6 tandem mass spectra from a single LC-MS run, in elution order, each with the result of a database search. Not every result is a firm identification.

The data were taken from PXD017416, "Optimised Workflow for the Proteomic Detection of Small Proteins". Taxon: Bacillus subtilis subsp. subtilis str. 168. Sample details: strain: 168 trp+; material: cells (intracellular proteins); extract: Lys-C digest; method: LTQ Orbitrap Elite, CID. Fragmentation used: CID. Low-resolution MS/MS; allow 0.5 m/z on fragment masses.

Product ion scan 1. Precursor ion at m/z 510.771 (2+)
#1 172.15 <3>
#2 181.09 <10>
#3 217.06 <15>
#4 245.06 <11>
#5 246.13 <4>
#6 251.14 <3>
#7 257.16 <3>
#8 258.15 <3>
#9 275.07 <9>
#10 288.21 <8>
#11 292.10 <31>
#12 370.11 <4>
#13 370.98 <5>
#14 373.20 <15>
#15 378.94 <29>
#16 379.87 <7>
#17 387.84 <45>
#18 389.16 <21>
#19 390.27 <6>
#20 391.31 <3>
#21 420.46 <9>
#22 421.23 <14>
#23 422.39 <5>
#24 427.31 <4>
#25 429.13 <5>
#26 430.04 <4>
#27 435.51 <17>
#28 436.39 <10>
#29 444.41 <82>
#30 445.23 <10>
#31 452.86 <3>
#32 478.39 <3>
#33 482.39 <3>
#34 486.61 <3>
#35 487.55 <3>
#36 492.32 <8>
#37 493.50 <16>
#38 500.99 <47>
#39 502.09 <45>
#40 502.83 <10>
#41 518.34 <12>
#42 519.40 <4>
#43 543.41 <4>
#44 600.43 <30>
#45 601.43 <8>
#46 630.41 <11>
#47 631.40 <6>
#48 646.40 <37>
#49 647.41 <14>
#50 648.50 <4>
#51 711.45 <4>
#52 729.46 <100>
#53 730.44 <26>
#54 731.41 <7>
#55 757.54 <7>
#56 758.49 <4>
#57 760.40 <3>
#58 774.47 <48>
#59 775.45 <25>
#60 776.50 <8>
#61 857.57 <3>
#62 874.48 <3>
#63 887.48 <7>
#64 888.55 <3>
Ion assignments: 543.41 y5, 600.43 y6, 729.46 y7, 292.10 b2, 421.23 b3, 775.45 b7, 874.48 b8, 711.45 y7-H2O, 420.46 y8-H2O++, 275.07 b2-NH3, 422.39 b3 13C, 601.43 y6 13C, 730.44 y7 13C, 776.50 b7 13C
Rank 1: YQEGPSIVK
Confidence: 99%
Elemental formula: C46H73N11O15
Calculated mass: 1019.5288 Da
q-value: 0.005
Residues whose order the peaks leave open: Y1-Q2, P5-I7

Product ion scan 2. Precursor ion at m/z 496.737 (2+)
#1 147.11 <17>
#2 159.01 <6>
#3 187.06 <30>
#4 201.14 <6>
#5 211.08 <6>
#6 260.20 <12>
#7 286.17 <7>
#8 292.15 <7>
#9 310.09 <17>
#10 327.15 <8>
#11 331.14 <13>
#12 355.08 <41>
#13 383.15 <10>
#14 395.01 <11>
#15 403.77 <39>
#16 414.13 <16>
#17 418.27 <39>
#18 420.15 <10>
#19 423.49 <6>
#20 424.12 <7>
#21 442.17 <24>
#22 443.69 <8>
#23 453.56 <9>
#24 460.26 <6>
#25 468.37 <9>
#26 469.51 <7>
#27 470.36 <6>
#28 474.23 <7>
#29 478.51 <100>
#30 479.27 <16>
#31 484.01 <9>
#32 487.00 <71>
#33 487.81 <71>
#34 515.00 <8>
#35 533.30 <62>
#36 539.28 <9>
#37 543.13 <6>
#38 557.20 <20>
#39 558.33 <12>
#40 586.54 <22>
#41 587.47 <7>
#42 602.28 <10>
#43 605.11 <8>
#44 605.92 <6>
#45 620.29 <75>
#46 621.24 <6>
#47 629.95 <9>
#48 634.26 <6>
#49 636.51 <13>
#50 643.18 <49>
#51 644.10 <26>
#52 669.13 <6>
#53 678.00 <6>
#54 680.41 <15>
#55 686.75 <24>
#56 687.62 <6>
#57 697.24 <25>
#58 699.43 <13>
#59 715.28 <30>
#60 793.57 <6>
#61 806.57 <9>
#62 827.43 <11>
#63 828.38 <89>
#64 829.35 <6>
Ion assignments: 147.11 y1, 260.20 y2, 331.14 y3, 418.27 y4, 533.30 y5, 620.29 y6, 403.77 y7++, 187.06 b2, 460.26 b4, 602.28 y6-H2O, 355.08 b3-H2O, 442.17 b4-H2O, 557.20 b5-H2O, 715.28 b7-H2O, 828.38 b8-H2O, 634.26 a6, 621.24 y6 13C
Rank 1: EGWSDSAIK
Confidence: 99%
Elemental formula: C43H65N11O16
Calculated mass: 991.4611 Da
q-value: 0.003
Residues whose order the peaks leave open: E1-G2

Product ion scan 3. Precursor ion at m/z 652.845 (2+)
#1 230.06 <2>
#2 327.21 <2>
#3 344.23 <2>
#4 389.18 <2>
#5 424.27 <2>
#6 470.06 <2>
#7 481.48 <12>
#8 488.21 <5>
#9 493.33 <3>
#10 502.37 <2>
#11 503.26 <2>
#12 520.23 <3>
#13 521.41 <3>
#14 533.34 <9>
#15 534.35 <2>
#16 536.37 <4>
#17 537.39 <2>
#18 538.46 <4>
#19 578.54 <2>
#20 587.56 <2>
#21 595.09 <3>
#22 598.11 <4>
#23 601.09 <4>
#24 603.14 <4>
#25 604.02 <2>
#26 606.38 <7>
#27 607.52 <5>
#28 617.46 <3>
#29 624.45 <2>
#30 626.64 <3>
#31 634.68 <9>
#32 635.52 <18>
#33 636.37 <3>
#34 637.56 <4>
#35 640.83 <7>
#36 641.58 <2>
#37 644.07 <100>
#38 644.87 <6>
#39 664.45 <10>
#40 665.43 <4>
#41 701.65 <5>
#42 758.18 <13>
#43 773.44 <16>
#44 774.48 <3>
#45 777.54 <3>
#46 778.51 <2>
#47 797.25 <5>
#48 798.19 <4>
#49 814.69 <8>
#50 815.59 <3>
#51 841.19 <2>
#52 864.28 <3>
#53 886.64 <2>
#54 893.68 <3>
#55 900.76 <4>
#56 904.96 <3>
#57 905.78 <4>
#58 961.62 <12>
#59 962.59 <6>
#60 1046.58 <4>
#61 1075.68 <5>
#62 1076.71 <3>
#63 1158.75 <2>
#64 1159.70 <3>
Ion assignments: 536.37 y4, 664.45 y5, 777.54 y6, 961.62 y8, 481.48 y8++, 1075.68 y9, 538.46 y9++, 230.06 b2, 344.23 b3, 1159.70 y10-NH3, 327.21 b3-NH3, 424.27 b4-NH3, 644.07 precursor-H2O++, 537.39 y4 13C, 665.43 y5 13C, 962.59 y8 13C, 1076.71 y9 13C
Rank 1: QTNPSIQFLEK
Confidence: 99%
Elemental formula: C58H93N15O19
Calculated mass: 1303.6772 Da
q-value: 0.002
Residues whose order the peaks leave open: Q1-T2, P4-S5, F8-K11

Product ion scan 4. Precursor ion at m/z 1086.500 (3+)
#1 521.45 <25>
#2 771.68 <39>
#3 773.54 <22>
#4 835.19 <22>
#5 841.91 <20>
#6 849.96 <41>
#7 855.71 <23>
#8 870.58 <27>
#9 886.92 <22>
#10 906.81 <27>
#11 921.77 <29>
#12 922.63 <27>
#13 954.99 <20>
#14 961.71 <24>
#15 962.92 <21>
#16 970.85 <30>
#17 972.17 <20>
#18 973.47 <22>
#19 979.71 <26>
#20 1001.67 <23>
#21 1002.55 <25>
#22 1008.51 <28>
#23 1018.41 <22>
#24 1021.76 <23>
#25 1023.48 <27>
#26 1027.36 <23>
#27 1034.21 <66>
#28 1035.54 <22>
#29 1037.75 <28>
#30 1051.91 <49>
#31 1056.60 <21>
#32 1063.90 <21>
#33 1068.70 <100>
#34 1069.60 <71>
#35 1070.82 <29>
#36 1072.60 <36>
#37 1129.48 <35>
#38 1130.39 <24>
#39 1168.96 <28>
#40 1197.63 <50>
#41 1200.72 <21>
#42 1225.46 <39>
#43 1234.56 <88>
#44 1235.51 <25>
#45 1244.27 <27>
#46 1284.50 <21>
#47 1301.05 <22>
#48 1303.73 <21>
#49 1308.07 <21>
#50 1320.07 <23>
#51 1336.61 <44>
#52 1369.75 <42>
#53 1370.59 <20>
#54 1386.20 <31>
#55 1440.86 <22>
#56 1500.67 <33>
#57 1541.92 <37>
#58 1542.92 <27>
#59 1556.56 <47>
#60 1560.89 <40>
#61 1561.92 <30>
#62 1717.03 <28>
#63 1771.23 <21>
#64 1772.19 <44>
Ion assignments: 521.45 y4, 921.77 y8, 1068.70 y9, 1197.63 y10, 849.96 y15++, 906.81 y16++, 1129.48 y20++, 1234.56 y22++, 1001.67 b9, 1556.56 b28++, 773.54 b7-H2O, 870.58 b8-H2O, 1200.72 b11-NH3, 771.68 b14-H2O++, 1303.73 a12, 1284.50 b23++ or y23++, 1069.60 y9 13C
Rank 1: EIFEGNTPLSENDIGVTEDQ(deam)FDDAVNFLK
Confidence: 50%
Also possible: EIFEGNTPLSENDIGVTEDQFDDAVN(deam)FLK (20%); EIFEGNTPLSEN(deam)DIGVTEDQFDDAVNFLK (10%); something else (20%)

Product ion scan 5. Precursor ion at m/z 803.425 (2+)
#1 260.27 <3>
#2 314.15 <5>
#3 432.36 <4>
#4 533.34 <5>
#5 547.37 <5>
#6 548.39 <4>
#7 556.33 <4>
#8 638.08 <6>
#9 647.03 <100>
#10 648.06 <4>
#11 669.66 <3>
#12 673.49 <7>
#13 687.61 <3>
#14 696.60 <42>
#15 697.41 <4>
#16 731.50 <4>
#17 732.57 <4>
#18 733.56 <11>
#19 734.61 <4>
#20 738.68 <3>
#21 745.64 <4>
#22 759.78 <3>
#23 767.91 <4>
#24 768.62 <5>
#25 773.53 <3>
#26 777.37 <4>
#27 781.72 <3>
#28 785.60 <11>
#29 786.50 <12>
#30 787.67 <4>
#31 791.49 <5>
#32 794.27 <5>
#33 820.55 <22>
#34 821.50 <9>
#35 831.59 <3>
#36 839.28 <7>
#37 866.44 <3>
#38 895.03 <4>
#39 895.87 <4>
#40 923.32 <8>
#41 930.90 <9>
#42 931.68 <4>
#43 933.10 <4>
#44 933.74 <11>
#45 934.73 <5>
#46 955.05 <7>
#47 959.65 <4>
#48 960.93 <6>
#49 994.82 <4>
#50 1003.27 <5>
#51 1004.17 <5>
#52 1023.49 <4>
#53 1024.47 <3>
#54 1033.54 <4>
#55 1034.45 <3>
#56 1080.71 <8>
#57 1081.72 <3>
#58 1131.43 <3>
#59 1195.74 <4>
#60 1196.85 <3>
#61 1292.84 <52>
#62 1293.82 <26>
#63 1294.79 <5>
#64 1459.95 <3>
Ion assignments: 260.27 y2, 432.36 y4, 533.34 y5, 733.56 y7, 820.55 y8, 933.74 y9, 1080.71 y10, 1195.74 y11, 1292.84 y12, 647.03 y12++, 696.60 y13++, 314.15 b3, 673.49 b6, 786.50 b7, 1459.95 b14, 768.62 b7-H2O, 734.61 y7 13C, 787.67 b7 13C, 821.50 y8 13C, 934.73 y9 13C, 1081.72 y10 13C, 1196.85 y11 13C, 1293.82 y12 13C
Rank 1: VDVPDFLSSLTGDIK
Confidence: 99%
Elemental formula: C72H116N16O25
Calculated mass: 1604.8298 Da
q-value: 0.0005
Residues whose order the peaks leave open: V1-D2, S9-L10, G12-D13

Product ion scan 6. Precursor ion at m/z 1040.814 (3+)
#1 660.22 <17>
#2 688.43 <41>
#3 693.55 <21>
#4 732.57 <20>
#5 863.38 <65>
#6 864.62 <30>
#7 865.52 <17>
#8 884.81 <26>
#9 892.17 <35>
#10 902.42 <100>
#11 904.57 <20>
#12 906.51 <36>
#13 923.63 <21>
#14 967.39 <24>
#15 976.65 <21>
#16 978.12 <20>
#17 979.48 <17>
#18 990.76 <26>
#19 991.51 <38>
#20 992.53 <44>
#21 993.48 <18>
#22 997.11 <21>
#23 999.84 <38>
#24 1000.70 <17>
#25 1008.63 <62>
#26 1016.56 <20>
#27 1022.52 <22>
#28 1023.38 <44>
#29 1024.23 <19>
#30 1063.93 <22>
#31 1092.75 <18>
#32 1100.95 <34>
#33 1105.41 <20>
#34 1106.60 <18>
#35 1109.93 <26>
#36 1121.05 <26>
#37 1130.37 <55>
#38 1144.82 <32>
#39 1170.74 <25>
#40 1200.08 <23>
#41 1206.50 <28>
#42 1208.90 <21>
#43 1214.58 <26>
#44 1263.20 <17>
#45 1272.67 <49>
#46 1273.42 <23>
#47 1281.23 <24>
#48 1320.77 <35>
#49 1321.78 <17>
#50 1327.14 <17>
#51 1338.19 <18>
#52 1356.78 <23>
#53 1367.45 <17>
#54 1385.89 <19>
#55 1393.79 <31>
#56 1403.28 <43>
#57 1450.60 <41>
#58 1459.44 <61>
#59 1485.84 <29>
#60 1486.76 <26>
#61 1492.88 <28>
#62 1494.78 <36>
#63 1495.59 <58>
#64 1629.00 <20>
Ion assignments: 863.38 y8, 992.53 y9, 1105.41 y10, 1206.50 y11, 1320.77 y12, 1492.88 y14, 688.43 b6, 902.42 b8, 1016.56 b9, 1144.82 b10, 1272.67 b11, 1385.89 b12, 1629.00 b14, 1008.63 b18++, 1281.23 b23++, 1459.44 b26++, 1494.78 b27++, 892.17 b16-H2O++, 999.84 b18-H2O++, 1393.79 b25-H2O++, 1485.84 b27-H2O++, 993.48 y9 13C, 1321.78 y12 13C
Rank 1: MSDLLQDVNQQLDQTANTLESTDQDIAN
Confidence: 90%
Elemental formula: C126H206N36O54S
Calculated mass: 3119.4201 Da
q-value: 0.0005
Residues whose order the peaks leave open: M1-Q6, D7-V8, D13-Q14, T15-A16, S21-D23, Q24-I26